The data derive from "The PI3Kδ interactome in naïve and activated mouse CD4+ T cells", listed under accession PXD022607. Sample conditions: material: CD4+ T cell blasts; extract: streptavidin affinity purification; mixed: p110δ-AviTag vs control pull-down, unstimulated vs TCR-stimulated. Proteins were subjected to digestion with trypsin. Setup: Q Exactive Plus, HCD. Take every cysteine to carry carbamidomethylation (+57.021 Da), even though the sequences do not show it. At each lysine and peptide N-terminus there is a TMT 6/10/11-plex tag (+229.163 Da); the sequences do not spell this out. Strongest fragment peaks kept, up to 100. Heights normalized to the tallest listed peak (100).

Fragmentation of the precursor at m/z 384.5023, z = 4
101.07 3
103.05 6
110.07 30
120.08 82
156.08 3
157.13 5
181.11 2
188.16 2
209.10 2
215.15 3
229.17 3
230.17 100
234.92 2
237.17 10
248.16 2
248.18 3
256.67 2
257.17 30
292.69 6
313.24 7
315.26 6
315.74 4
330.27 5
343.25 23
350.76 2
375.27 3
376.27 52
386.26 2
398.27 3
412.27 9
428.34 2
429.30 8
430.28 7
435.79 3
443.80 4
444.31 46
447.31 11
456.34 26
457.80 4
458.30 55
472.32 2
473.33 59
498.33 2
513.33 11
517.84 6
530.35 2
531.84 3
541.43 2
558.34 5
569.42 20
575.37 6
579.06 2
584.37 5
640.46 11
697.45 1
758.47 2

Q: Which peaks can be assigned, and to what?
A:
y1 +K	376.27
y2 +P	473.33
y2++	237.17
b1 +L	343.25
b2 +S	430.28
b3 +Q	558.34
b4++ +K	458.30
b5++ +F	531.84
b2-H2O	412.27
a1	315.26
a3	530.35
imm Q	101.07
imm F	120.08
tag ion	230.17

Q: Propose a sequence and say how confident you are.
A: LSQKFPK
Confidence: probable, 90%
Other possibilities: LSQFKPK, unlikely, 10%

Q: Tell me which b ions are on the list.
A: b1, b2, b3, b4 and b5.

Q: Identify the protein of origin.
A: Albumin (ALB, P02769, Bos taurus), residues 242 to 248.